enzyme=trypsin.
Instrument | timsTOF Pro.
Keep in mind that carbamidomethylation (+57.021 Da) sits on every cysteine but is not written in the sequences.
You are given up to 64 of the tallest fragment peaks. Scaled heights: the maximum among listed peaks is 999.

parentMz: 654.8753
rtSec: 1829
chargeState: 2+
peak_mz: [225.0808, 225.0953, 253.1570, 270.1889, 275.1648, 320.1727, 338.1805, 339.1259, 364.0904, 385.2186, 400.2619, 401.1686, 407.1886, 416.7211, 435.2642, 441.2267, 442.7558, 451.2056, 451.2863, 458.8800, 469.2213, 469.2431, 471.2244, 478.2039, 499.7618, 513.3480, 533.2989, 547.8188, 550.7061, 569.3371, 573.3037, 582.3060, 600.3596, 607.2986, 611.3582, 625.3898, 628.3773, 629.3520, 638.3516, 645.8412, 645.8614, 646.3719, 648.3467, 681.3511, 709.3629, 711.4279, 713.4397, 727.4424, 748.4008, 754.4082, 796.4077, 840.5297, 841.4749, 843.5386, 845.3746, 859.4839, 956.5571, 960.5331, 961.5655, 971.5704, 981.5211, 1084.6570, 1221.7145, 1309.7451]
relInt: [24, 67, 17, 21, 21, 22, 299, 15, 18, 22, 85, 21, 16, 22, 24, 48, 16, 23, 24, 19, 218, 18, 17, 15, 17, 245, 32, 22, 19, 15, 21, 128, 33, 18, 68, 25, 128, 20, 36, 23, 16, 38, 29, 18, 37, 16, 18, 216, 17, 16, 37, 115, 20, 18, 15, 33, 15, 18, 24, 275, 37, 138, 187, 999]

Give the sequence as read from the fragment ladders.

Precursor m/z 654.8753 at 2+ works out to 1307.736 Da neutral mass.

y series, reading in from the C-terminus, initial value water plus a proton (19.018):
y? 400.2619: +381.2441 = a gap that this step does not resolve
y? 513.3480: +113.0861 = L/I
y? 628.3773: +115.0293 = D
y? 727.4424: +99.0651 = V
y? 840.5297: +113.0873 = L/I
y? 971.5704: +131.0407 = M
y? 1084.6570: +113.0866 = L/I
y? 1221.7145: +137.0575 = H
Beyond the last y ion, up to the whole peptide (MH+): 87.03 = S

The b-ion series, read from the N-terminus, with a start of 1.007 (one proton):
b2 225.0953: +224.0880 = a mass that would fit H + S
b3 338.1805: +113.0852 = L/I
b4 469.2213: +131.0408 = M
b5 582.3060: +113.0847 = L/I
b7 796.4077: +214.1017 = a mass that would fit D + V

Sequence with mass gaps: SHLMLVDL[gap 381.2441]. Each L may be isoleucine.

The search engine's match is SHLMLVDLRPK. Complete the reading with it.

Gap 381.2441 -> RPK (381.249)
Whole peptide: calculated 1307.738 Da, measured 1307.736.

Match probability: 99%
Assignments: b2 = 225.0953, b3-H2O = 320.1727, b3 = 338.1805, int. DLR = 385.2186, y3 = 400.2619, a4 = 441.2267, b4-H2O = 451.2056, b4 = 469.2213, y4 = 513.3480, b9²⁺ = 533.2989, b10-NH3²⁺ = 573.3037, b5 = 582.3060, y10²⁺ = 611.3582, y5 = 628.3773, precursor-H2O²⁺ = 645.8614, precursor-NH3²⁺ = 646.3719, y6 = 727.4424, b7 = 796.4077, y7 = 840.5297, y8 = 971.5704, y9 = 1084.6570, y10 = 1221.7145